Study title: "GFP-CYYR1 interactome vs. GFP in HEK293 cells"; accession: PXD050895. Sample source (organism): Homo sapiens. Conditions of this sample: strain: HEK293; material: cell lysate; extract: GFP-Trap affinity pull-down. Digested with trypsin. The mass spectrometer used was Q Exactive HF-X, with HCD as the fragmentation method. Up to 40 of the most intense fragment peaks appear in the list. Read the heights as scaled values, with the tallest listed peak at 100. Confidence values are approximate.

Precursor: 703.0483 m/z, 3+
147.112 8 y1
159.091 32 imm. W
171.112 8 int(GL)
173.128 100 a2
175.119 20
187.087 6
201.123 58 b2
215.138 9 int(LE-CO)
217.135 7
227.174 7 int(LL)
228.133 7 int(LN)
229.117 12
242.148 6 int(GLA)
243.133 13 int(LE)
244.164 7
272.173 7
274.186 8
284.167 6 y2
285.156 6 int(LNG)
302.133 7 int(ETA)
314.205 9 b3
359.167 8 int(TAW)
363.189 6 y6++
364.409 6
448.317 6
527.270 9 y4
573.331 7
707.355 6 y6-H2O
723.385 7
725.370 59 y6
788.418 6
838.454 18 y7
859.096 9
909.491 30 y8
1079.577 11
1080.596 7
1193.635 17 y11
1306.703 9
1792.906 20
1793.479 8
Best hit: SLLETAWLNGLALPTWGHK
Conf.: confident, 99%
Modified residues: none
Calculated mass: 2106.1262 Da
Precursor error: -1.5 ppm
Matched intensity: 72%
Bonds covered: 9 of 18
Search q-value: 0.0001
Protein's organism: Homo sapiens
Measured neutral mass: 2106.123 Da
Residues whose order the peaks leave open: S1-L2, E4-L8, N9-L11, P14-T15, W16-G17